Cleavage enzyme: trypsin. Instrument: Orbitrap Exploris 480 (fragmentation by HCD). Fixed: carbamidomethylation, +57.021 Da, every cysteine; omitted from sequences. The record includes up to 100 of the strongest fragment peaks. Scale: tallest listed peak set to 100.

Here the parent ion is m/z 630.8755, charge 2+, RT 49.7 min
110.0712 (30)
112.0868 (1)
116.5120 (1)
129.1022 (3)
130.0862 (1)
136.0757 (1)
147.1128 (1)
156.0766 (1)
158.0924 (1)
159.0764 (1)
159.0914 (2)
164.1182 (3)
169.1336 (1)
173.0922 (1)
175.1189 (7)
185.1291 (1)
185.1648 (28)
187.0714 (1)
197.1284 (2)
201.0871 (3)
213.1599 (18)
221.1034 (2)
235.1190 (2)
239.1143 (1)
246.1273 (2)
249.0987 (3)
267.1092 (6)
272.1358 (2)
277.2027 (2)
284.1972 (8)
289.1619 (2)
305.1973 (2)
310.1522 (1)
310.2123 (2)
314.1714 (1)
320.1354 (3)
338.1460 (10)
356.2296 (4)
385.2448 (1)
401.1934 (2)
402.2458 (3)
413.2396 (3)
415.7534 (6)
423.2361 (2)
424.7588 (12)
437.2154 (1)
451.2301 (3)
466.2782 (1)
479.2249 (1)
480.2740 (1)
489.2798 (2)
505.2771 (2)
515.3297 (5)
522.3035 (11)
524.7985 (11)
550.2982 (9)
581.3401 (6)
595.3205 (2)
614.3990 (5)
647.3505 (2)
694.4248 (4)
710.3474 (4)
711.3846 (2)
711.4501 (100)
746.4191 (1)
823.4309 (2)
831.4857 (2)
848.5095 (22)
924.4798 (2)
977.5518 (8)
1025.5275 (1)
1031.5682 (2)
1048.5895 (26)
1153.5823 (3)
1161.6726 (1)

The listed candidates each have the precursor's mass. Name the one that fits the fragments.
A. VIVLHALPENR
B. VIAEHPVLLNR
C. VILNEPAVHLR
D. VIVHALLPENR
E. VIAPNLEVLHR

Which one? B, VIAEHPVLLNR. Compare the matched b and y ions: 7 for A, 21 for B, 6 for C, 7 for D and 9 for E.

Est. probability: 0.99
Peaks accounted for:
110.07,imm(H)
112.09,imm(R-NH3)
158.09,y1-NH3
169.13,internal-PV-CO
173.09,internal-AE-CO
175.12,y1
185.13,internal-IA
185.16,a2
197.13,internal-PV
201.09,internal-AE
213.16,b2
235.12,internal-HP
239.11,internal-EH-CO
249.10,internal-EH-H2O
267.11,internal-EH
272.14,y2-NH3
284.20,b3
289.16,y2
310.21,internal-PVL
314.17,internal-IAE
320.14,internal-AEH-H2O
338.15,internal-AEH
356.23,y6 2+
385.24,a4
402.25,y3
413.24,b4
424.76,y7 2+
451.23,internal-IAEH
480.27,y8-H2O 2+
489.28,y8 2+
515.33,y4
522.30,a5
524.80,y9 2+
550.30,b5
581.34,y10 2+
614.40,y5
647.35,b6
694.42,y6-NH3
711.45,y6
746.42,b7
831.49,y7-NH3
848.51,y7
977.55,y8
1031.57,y9-NH3
1048.59,y9
1161.67,y10
Looks chimeric with: GEM(ox)QCIGATTLDEYRK, charge 3, m/z 629.96; its peaks: y1 147.11, b2 187.07, y3 466.28, y4 595.32, y5 710.35, y6 823.43, y7 924.48, y8 1025.53, y10 1153.58